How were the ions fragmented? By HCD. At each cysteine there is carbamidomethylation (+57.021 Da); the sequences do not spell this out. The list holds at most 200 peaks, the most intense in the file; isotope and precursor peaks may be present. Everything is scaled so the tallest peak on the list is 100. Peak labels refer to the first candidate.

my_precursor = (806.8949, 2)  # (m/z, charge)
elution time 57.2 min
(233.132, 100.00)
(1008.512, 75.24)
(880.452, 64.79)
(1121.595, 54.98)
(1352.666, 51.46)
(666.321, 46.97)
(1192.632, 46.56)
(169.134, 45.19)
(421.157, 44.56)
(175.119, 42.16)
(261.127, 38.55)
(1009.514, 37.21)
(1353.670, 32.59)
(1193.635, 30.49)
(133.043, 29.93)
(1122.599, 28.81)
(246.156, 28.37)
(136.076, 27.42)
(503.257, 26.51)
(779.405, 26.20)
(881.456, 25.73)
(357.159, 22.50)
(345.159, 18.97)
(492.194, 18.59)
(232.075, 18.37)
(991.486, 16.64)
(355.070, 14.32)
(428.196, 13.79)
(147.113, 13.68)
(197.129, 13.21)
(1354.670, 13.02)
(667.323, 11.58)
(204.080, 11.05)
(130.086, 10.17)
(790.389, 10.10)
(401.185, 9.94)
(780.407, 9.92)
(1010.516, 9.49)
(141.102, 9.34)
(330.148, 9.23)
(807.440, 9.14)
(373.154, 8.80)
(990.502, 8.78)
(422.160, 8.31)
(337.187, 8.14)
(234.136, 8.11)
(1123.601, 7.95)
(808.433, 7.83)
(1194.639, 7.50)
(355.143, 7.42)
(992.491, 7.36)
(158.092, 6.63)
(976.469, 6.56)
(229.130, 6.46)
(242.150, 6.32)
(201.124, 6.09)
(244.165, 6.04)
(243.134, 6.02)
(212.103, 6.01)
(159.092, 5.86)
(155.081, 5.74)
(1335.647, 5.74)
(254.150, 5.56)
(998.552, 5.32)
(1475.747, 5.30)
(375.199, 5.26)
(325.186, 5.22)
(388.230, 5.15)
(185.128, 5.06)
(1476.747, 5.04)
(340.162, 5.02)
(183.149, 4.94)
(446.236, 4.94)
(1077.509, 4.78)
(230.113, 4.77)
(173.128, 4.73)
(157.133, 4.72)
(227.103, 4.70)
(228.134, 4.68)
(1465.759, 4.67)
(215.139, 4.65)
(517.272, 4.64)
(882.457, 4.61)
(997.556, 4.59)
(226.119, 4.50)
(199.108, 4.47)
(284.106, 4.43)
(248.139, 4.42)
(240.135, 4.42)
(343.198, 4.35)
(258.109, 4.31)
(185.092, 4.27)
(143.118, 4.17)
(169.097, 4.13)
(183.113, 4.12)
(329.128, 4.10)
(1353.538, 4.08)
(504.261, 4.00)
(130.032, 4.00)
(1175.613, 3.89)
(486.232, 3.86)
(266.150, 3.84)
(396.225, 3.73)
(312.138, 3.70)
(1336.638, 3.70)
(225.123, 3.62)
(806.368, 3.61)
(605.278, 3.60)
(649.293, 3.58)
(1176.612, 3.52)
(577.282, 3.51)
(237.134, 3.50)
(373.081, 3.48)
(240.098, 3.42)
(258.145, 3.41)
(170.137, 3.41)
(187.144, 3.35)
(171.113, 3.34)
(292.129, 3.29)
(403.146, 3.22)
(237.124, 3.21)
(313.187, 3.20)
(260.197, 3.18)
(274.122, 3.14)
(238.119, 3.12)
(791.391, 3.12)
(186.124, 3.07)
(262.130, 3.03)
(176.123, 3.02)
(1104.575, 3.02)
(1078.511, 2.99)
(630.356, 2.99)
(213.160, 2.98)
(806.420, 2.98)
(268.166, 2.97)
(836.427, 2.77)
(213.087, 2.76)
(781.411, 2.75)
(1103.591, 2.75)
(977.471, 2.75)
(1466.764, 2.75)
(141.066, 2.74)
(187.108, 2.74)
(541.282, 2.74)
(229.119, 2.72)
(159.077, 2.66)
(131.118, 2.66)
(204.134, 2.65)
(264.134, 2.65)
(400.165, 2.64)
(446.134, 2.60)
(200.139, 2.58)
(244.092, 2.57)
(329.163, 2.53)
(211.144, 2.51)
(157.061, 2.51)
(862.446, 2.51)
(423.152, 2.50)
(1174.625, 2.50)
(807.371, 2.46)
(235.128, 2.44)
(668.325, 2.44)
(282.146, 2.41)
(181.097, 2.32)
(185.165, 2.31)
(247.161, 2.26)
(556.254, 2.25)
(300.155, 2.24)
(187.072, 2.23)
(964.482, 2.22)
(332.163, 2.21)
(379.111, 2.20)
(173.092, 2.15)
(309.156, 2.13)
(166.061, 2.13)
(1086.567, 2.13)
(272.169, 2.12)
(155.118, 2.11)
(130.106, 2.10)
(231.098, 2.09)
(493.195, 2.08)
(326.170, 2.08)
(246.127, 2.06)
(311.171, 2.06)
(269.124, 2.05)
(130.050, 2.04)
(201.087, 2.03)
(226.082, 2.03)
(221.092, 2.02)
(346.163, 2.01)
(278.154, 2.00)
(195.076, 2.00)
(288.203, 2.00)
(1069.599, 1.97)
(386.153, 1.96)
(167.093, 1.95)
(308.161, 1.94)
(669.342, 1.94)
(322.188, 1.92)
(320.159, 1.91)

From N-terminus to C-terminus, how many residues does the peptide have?
Residue count: 14.

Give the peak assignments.
175.119 y1 +R, 246.156 y2 +A, 375.199 y3 +E, 446.236 y4 +A, 503.257 y5 +G, 666.321 y6 +Y, 779.405 y7 +I, 880.452 y8 +T, 1008.512 y9 +Q, 1121.595 y10 +L, 1192.632 y11 +A, 1352.666 y12 +C, 1465.759 y13 +L, 261.127 b2 +M[Oxidation]L, 421.157 b3 +C, 492.194 b4 +A, 605.278 b5 +L, 158.092 y1-NH3, 229.130 y2-NH3, 486.232 y5-NH3, 649.293 y6-NH3, 862.446 y8-H2O, 990.502 y9-H2O, 991.486 y9-NH3, 1103.591 y10-H2O, 1104.575 y10-NH3, 1174.625 y11-H2O, 1175.613 y11-NH3, 1335.647 y12-NH3, 197.129 b2-CH4SO, 357.159 b3-CH4SO, 403.146 b3-H2O, 428.196 b4-CH4SO, 541.282 b5-CH4SO, 669.342 b6-CH4SO, 233.132 a2, 577.282 a5, 157.133 int(AL-CO), 173.092 int(AE-CO), 185.128 int(AL), 187.144 int(TI-CO), 201.087 int(AE), 204.080 int(CA-CO), 212.103 int(QT-H2O), 215.139 int(TI), 221.092 int(YG), 230.113 int(QT), 232.075 int(CA), 240.098 int(GAE-H2O), 242.150 int(LQ), 246.127 int(LC-CO), 258.109 int(GAE), 274.122 int(LC), 292.129 int(YGA), 313.187 int(ALQ), 325.186 int(LQT-H2O), 343.198 int(LQT), 345.159 int(LCA), 133.043 imm. C(cam), 136.076 imm. Y, 176.123 y1+i, 234.136 a2+i, 247.161 y2+i, 262.130 b2+i, 346.163 int(LCA)+i, 422.160 b3+i, 493.195 b4+i, 504.261 y5+i, 667.323 y6+i, 668.325 y6+2i, 780.407 y7+i, 781.411 y7+2i, 881.456 y8+i, 882.457 y8+2i, 992.491 y9-NH3+i, 1009.514 y9+i, 1010.516 y9+2i, 1122.599 y10+i, 1123.601 y10+2i, 1176.612 y11-NH3+i, 1193.635 y11+i, 1194.639 y11+2i, 1353.670 y12+i, 1354.670 y12+2i, 1466.764 y13+i

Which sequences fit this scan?
M[Oxidation]LCALQTIYGAEAR
Assignment confidence: 0.99

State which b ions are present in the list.
b2, b3, b4 and b5.

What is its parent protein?
Succinate dehydrogenase [ubiquinone] flavoprotein subunit, mitochondrial (SDHA, P31040), residues 572 to 585.

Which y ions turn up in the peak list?
y1, y2, y3, y4, y5, y6, y7, y8, y9, y10, y11, y12 and y13.